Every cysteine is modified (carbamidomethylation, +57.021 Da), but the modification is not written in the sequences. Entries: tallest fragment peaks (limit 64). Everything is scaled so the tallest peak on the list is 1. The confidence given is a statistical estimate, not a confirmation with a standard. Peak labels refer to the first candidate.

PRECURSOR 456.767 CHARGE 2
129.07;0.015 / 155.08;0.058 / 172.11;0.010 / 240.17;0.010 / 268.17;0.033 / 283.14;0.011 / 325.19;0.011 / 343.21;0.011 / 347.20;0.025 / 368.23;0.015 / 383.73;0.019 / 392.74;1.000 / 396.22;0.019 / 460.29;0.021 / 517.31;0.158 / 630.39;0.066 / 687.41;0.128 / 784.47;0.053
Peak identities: 347.20 is y3 | 460.29 is y4 | 517.31 is y5 | 630.39 is y6 | 687.41 is y7 | 784.47 is y8 | 392.74 is y8^2+ | 129.07 is b2 | 283.14 is b4 | 396.22 is b5 | 383.73 is y8-H2O^2+ | 368.23 is a5 | 155.08 is internal PG | 268.17 is internal PGL | 325.19 is internal PGLG
Hits:
* GAPGLGLTAR: 99%
PTMs: none
Elemental formula: C39H69N13O12
Neutral mass: 911.519 Da
Order taken from the database: G1-A2, T8-R10

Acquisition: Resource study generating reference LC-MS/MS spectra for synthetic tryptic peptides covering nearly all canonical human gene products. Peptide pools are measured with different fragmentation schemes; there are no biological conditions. Experimental condition: run type: standard. Fragmentation was carried out by HCD. Origin: chemical peptide synthesis.